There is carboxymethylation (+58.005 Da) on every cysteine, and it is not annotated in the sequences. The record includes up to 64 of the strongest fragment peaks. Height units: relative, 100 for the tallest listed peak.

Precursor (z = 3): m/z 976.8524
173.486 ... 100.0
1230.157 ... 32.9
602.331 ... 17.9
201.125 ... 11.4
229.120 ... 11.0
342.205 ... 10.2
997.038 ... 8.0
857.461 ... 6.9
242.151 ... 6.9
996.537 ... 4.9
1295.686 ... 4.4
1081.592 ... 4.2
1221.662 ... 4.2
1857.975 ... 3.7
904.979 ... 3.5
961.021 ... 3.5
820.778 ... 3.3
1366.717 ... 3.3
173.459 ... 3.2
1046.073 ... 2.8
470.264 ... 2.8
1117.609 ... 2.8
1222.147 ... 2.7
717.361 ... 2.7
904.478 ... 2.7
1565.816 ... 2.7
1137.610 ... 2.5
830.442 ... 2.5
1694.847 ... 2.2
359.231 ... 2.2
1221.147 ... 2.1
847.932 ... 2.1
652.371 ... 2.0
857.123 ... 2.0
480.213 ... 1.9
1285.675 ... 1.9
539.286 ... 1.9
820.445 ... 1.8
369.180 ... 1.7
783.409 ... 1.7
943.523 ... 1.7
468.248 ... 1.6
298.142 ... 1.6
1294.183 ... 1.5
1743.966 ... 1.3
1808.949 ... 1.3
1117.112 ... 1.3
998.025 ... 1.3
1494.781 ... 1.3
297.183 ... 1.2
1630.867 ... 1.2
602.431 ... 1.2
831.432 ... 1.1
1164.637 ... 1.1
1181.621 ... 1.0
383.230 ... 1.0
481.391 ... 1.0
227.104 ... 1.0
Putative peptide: DLLQPEAAVALLEAQAGTGHIIDPATSAR
Estimated confidence: 0.99
Alternatives: n/a
Modifications: none
Chemical formula: C127H210N36O43
Share of listed intensity explained: 54%
Cleavages seen: 20 of 28
Stretches of unproven order: D1-L2, G17-T18, G19-H20, P24-R29
Explained peaks:
173.486 ... 100.0 <?>
1230.157 ... 32.9 <y25^2>
602.331 ... 17.9 <y6>
201.125 ... 11.4 <a2>
229.120 ... 11.0 <b2>
342.205 ... 10.2 <b3>
997.038 ... 8.0 <y20^2 isotope>
857.461 ... 6.9 <?>
242.151 ... 6.9 <internal-LQ>
996.537 ... 4.9 <y20^2>
1295.686 ... 4.4 <y13>
1081.592 ... 4.2 <y22^2>
1221.662 ... 4.2 <?>
1857.975 ... 3.7 <?>
904.979 ... 3.5 <y18^2 isotope>
961.021 ... 3.5 <y19^2>
820.778 ... 3.3 <?>
1366.717 ... 3.3 <y14>
173.459 ... 3.2 <?>
1046.073 ... 2.8 <y21^2>
470.264 ... 2.8 <b4>
1117.609 ... 2.8 <y23^2 isotope>
1222.147 ... 2.7 <?>
717.361 ... 2.7 <y7>
904.478 ... 2.7 <y18^2>
1565.816 ... 2.7 <y16>
1137.610 ... 2.5 <y11>
830.442 ... 2.5 <y8>
1694.847 ... 2.2 <y17>
359.231 ... 2.2 <?>
1221.147 ... 2.1 <y25-H2O^2>
847.932 ... 2.1 <y17^2>
652.371 ... 2.0 <?>
857.123 ... 2.0 <?>
480.213 ... 1.9 <?>
1285.675 ... 1.9 <y26-NH3^2>
539.286 ... 1.9 <internal-PEAAVA>
820.445 ... 1.8 <?>
369.180 ... 1.7 <internal-PEAA>
783.409 ... 1.7 <y16^2>
943.523 ... 1.7 <y9>
468.248 ... 1.6 <internal-LQPE>
298.142 ... 1.6 <internal-PEA>
1294.183 ... 1.5 <y26^2>
1743.966 ... 1.3 <?>
1808.949 ... 1.3 <?>
1117.112 ... 1.3 <y23^2>
998.025 ... 1.3 <?>
1494.781 ... 1.3 <y15>
297.183 ... 1.2 <?>
1630.867 ... 1.2 <?>
602.431 ... 1.2 <?>
831.432 ... 1.1 <?>
1164.637 ... 1.1 <?>
1181.621 ... 1.0 <y24^2>
383.230 ... 1.0 <?>
481.391 ... 1.0 <?>
227.104 ... 1.0 <internal-PE>

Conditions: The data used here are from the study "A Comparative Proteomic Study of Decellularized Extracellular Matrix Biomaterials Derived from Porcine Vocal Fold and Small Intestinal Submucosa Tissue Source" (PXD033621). The analysed material came from Sus scrofa. Sample details: material: vocal fold; treatment: native (not decellularized). Proteolytic enzyme: trypsin. Spectrometer: Orbitrap Fusion.